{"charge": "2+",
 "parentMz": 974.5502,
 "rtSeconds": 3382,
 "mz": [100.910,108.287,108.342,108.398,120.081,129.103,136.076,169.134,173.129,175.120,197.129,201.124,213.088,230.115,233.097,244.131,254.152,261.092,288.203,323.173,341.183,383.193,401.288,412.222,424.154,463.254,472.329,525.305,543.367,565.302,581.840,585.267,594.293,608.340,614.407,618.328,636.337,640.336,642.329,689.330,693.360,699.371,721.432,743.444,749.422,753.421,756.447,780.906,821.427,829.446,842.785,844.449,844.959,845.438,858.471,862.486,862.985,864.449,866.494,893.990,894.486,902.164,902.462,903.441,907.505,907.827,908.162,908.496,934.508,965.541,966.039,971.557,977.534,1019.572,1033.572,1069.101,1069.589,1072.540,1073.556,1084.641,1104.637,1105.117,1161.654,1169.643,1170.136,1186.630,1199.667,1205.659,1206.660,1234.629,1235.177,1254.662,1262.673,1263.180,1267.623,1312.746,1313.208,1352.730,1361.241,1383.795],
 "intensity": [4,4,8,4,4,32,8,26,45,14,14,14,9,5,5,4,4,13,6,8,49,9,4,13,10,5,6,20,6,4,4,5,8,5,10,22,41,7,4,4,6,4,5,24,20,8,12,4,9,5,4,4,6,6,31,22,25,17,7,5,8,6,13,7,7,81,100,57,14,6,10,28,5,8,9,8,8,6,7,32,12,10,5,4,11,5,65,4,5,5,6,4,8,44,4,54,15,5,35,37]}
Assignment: [Gln->pyro-Glu]-QLPDKAIDLIDEAAALIR
ID confidence: firm, 99%
Calculated mass: 1947.0677 Da | Error: +9.3 ppm | Intensity explained: 42% | Cleavages seen: 15 of 17 | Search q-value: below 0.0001 | From protein: Chaperone protein ClpB (clpB, Q72AW6) | Taxon: Nitratidesulfovibrio vulgaris | Order not fixed by the main ion series: Q1-L2, P3-D4
Interpreted peaks:
175.120,y1
197.129,a2
288.203,y2
341.183,internal-PDK
401.288,y3
412.222,internal-PDKA
472.329,y4
525.305,internal-PDKAI
543.367,y5
565.302,b5
608.340,a6
614.407,y6
618.328,b6-H2O
636.337,b6
640.336,internal-PDKAID
721.432,a7
743.444,y7
749.422,b7
756.447,y14²⁺
858.471,y8
862.486,y16²⁺
862.985,y16²⁺ 13C
864.449,b8
965.541,precursor-H2O²⁺
966.039,precursor-NH3²⁺
971.557,y9
977.534,b9
1084.641,y10
1199.667,y11
1312.746,y12
1383.795,y13

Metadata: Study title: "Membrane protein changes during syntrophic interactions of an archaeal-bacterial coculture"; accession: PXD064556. Species in the dataset: Nitratidesulfovibrio vulgaris str. Hildenborough and Methanococcus maripaludis S2. Conditions of this sample: material: whole cells; medium: CCMA medium, anaerobic, 37 °C; time: stationary phase. Digest: trypsin. Measured on Orbitrap Exploris 480 (HCD).